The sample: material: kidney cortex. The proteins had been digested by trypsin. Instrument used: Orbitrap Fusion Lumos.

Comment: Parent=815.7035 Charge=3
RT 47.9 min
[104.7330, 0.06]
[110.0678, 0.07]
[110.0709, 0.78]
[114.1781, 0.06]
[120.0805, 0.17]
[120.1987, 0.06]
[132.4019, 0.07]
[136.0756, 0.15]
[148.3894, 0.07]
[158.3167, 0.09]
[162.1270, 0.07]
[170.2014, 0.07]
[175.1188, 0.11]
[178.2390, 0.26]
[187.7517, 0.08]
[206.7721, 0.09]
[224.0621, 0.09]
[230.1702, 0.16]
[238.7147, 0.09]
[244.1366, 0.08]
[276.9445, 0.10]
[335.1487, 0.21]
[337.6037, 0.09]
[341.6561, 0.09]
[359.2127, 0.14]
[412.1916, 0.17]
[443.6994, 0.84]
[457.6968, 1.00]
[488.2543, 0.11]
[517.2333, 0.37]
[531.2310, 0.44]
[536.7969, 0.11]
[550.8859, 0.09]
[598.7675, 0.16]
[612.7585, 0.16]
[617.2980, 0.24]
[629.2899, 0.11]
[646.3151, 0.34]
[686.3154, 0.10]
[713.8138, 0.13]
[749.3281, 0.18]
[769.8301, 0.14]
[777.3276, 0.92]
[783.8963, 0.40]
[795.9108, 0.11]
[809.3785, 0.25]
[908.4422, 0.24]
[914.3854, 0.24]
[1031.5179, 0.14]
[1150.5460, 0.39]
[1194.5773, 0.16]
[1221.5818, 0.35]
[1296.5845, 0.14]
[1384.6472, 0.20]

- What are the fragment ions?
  [(175.1188, "y1"), (646.3151, "y6"), (809.3785, "y7"), (908.4422, "y8"), (1150.5460, "y11"), (1221.5818, "y12"), (1384.6472, "y13"), (359.2127, "b1"), (488.2543, "b2"), (617.2980, "b3"), (777.3276, "b4"), (914.3854, "b5"), (457.6968, "b5++"), (531.2310, "b6++"), (612.7585, "b7++"), (629.2899, "y6-NH3"), (749.3281, "a4"), (110.0709, "immonium H"), (120.0805, "immonium F"), (136.0756, "immonium Y"), (230.1702, "intact tag")]

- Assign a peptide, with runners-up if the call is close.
  #1 [TMT6plex]-EEEC[Carbamidomethyl]HFYAGGQVYPGETSR	99%

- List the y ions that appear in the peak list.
  y1, y6, y7, y8, y11, y12 and y13.